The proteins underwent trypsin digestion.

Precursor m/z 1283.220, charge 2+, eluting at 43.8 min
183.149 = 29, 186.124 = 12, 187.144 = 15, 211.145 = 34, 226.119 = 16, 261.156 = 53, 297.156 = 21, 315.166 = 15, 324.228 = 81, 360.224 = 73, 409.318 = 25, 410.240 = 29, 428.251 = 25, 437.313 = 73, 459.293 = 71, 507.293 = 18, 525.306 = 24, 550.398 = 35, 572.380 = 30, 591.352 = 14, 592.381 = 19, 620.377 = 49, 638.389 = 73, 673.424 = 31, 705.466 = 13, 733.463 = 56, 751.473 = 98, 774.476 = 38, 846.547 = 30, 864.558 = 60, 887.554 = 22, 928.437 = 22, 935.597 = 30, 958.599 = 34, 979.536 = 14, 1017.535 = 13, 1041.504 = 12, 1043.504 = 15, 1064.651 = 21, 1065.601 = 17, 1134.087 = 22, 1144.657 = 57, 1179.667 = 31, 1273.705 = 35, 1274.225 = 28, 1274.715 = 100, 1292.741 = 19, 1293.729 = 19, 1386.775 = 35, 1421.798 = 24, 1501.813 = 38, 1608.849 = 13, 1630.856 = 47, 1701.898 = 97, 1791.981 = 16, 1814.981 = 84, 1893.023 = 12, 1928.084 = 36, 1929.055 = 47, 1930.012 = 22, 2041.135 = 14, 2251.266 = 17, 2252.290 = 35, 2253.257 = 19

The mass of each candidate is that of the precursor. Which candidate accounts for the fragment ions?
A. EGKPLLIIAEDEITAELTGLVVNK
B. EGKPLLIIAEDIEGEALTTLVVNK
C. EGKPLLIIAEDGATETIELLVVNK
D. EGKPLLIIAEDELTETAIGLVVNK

Best fit: B

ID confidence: 99%
Peak annotations: {"183.149": "internal PL-28", "186.124": "internal GK", "211.145": "internal PL", "261.156": "y2", "297.156": "b3-18", "315.166": "b3", "324.228": "internal PLL", "360.224": "y3", "437.313": "internal PLLI", "459.293": "y4", "507.293": "b5-18", "525.306": "b5", "550.398": "internal PLLII", "572.380": "y5", "620.377": "b6-18", "638.389": "b6", "673.424": "y6", "733.463": "b7-18", "751.473": "b7", "774.476": "y7", "846.547": "b8-18", "864.558": "b8", "887.554": "y8", "935.597": "b9", "958.599": "y9", "1064.651": "b10", "1144.657": "y11", "1179.667": "b11", "1273.705": "y12", "1274.225": "p-18^2", "1274.715": "p-17^2", "1292.741": "b12", "1386.775": "y13", "1421.798": "b13", "1501.813": "y14", "1630.856": "y15", "1701.898": "y16", "1791.981": "b17", "1814.981": "y17", "1893.023": "b18", "1928.084": "y18", "2041.135": "y19", "2251.266": "y21"}